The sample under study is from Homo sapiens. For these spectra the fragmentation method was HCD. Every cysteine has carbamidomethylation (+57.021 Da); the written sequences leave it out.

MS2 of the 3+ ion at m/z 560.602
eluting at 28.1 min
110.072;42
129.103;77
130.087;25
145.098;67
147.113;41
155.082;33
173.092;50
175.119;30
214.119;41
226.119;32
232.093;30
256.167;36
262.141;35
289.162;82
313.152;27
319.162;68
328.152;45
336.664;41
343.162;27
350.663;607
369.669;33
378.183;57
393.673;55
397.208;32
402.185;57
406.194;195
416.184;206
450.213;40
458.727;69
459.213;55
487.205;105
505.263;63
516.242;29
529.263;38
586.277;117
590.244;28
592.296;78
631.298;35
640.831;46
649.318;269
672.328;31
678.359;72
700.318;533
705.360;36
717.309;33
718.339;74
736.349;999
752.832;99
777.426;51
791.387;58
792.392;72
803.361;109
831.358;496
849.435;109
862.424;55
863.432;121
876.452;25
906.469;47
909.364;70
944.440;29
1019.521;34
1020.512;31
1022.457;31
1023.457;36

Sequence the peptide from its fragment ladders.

Precursor m/z = 560.602, charge = 3+, neutral mass = 1678.784 Da.

Start at 19.018 (water plus a proton) and follow the y series from the C-terminus:
y1 147.113: +128.095 = K
y2 262.141: +115.028 = D
y3 319.162: +57.021 = G
y4 406.194: +87.032 = S
y5 505.263: +99.069 = V
y6 592.296: +87.033 = S
y7 649.318: +57.022 = G
y8 736.349: +87.031 = S
y9 849.435: +113.086 = L/I
From the last y ion to the intact peptide (MH+): 830.36 = a stretch that the mass alone does not identify

From a start of one proton (1.007), the b ions read from the N-terminal end:
b 487.205: +486.198 = a stretch that the mass alone does not identify
b 586.277: +99.072 = V
b 700.318: +114.041 = N
b 831.358: +131.040 = M
b 944.440: +113.082 = L/I

Partial sequence: (486.198 Da)VNMLSGSVSGDK. Each L may be isoleucine.

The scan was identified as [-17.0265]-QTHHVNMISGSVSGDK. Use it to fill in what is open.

486.198: [-17.0265]-QTHH, 486.198 by calculation
Peptide mass: 1678.773 Da (calculated).

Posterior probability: 99%
Explained peaks: 736.349 [y8], 350.663 [b6++], 700.318 [b6], 831.358 [b7], 649.318 [y7], 416.184 [b7++], 406.194 [y4], 586.277 [b5], 803.361 [a7], 849.435 [y9], 487.205 [b4], 592.296 [y6], 129.103 [y1-H2O], 718.339 [y8-H2O], 319.162 [y3], 505.263 [y5], 459.213 [a4], 110.072 [imm. H], 214.119 [internal VN], 147.113 [y1], 262.141 [y2], 672.328 [a6], 232.093 [internal SGS], 516.242 [b9++], 944.440 [b8], 130.087 [y1-NH3]